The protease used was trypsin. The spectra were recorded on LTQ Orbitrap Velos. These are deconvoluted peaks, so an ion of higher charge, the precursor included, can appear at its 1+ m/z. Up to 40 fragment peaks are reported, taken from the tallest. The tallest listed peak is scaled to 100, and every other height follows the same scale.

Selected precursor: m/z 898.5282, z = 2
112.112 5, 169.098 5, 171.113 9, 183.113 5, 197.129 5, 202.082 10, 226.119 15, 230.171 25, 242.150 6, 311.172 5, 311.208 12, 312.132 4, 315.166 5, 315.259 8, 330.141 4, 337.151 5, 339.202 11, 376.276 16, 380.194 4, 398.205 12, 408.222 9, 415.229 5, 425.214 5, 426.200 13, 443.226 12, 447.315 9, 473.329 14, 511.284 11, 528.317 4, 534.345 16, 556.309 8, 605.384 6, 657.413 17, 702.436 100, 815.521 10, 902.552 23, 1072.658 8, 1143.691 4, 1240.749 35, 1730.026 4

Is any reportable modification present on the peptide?
Yep: a TMT 6/10/11-plex tag on K17.

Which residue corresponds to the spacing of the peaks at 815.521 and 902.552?
Between the peaks lies a gap of 87.031, matching serine (S), for which the residue mass is 87.032.

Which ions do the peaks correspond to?
376.276: y1 +K[TMT6plex]
447.315: y2 +A
534.345: y3 +S
605.384: y4 +A
702.436: y5 +P
815.521: y6 +L
902.552: y7 +S
1072.658: y9 +GI
1143.691: y10 +A
1240.749: y11 +P
171.113: b2 +LG
242.150: b3 +A
443.226: b5 +SN
556.309: b6 +L
528.317: y9-17^2+
311.172: b4-18
425.214: b5-18
426.200: b5-17
415.229: a5
169.098: PA internal
202.082: SN internal
226.119: PAG internal
315.166: SNL internal
330.141: GASN internal
339.202: LPAG internal
230.171: intact tag

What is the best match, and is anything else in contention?
LGASNLPAGISLPASAK[TMT6plex], very strong

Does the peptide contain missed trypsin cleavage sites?
No missed sites.